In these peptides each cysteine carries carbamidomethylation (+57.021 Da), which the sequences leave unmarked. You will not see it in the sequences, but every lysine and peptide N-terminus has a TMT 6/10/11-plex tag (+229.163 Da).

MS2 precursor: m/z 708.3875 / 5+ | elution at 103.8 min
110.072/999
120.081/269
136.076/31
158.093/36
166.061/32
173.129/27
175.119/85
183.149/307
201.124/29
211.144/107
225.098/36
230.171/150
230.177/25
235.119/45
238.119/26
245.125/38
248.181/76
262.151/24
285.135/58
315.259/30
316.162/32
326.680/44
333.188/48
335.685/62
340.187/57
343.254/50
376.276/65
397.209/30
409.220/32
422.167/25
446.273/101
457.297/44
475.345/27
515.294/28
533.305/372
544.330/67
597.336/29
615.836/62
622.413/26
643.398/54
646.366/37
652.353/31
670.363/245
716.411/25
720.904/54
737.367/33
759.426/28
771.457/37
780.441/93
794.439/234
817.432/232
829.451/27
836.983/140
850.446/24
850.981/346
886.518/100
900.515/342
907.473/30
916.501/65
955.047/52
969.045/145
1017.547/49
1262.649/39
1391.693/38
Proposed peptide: LNSVQSSERPLFLVHPIEGSTTVFHSLASR
Confidence: almost certain, 99%
Precursor mass error: +1.9 ppm
Matched intensity: 86%
Cleavages seen: 22 of 29
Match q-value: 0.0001
Protein's organism: Homo sapiens
Order not fixed by the main ion series: S6-R9, P10-L11, P16-I17, G19-T21
Fragment matches:
- 110.072: immonium H
- 533.305: y5
- 850.981: b13^2+
- 900.515: b14^2+
- 183.149: int. PL-CO
- 120.081: immonium F
- 670.363: y6
- 794.439: b12^2+
- 817.432: y7
- 230.171: tag ion
- 969.045: b15^2+
- 211.144: int. PL
- 446.273: y4
- 175.119: y1
- 544.330: b3
- 916.501: y8
- 335.685: y6^2+
- 615.836: b9^2+
- 285.135: int. FH
- 340.187: int. PIE
- 643.398: b4
- 720.904: b11^2+
- 343.254: b1
- 1017.547: y9
- 333.188: y3
- 235.119: int. HP
- 457.297: b2
- 326.680: y6-H2O^2+
- 1262.649: y12
- 245.125: y2-NH3
- 1391.693: y13
- 646.366: b15^3+
- 771.457: b5
- 158.093: y1-NH3
- 225.098: int. HS
- 409.220: y7^2+
- 316.162: y3-NH3
- 652.353: y6-H2O
- 315.259: a1
- 397.209: int. PIEG
- 201.124: int. TV
- 759.426: b18^3+
- 515.294: y5-H2O
- 173.129: int. TV-CO
- 716.411: b17^3+
- 262.151: y2

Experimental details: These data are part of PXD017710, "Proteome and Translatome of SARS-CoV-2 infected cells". Sample source (organism): Homo sapiens. Human cells were infected with SARS-CoV-2 and their proteome and translatome were profiled at 2, 6, 10 and 24 hours after infection. Samples were multiplexed with TMT labelling, with a bridge channel of control sample, and the pooled multiplex was fractionated by high-pH reversed-phase chromatography. Conditions of this sample: run type: fraction series; material: cells; fraction: 8. Digestion of the proteins employed trypsin. Instrument used: Q Exactive HF. Fragmentation used: HCD.